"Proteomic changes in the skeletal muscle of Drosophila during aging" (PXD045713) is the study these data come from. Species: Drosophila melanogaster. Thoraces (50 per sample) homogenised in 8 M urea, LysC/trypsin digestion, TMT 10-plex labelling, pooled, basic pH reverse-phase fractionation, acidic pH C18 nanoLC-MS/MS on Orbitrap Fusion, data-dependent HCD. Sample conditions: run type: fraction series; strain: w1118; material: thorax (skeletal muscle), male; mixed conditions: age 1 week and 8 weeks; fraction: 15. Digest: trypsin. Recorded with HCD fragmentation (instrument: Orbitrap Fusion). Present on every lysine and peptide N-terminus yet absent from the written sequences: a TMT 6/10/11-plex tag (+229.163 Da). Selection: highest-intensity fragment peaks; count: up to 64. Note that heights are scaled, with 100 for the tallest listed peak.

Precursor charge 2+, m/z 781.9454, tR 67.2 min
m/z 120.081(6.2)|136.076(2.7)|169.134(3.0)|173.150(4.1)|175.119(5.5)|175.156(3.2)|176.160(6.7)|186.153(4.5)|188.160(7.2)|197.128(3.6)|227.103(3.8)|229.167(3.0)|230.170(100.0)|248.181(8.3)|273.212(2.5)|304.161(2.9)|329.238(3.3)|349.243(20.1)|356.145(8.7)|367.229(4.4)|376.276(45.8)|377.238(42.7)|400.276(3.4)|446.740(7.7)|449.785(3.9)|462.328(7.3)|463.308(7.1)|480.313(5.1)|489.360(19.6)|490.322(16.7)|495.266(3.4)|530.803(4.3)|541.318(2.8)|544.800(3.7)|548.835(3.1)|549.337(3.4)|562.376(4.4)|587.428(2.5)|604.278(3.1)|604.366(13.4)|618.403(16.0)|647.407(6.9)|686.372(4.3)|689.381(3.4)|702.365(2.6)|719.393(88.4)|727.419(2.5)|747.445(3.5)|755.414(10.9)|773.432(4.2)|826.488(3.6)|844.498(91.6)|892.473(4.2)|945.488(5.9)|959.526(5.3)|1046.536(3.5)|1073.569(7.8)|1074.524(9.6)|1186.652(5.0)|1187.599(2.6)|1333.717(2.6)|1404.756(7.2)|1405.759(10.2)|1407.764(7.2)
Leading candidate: FINDPEEIK (prob. 0.99)
Modifications: only the fixed ones
Error: +0.3 ppm
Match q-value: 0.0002
Stretches of unproven order: none
Fragment ions: 120.08 = imm. F, 227.10 = internal PE, 230.17 = intact tag, 349.24 = a1, 356.15 = internal PEE, 376.28 = y1, 377.24 = b1, 462.33 = a2, 489.36 = y2, 490.32 = b2, 604.37 = b3, 618.40 = y3, 702.37 = b4-17, 719.39 = b4, 747.45 = y4, 773.43 = precursor-17(2+), 826.49 = y5-18, 844.50 = y5, 945.49 = b6, 959.53 = y6, 1046.54 = a7, 1073.57 = y7, 1074.52 = b7, 1186.65 = y8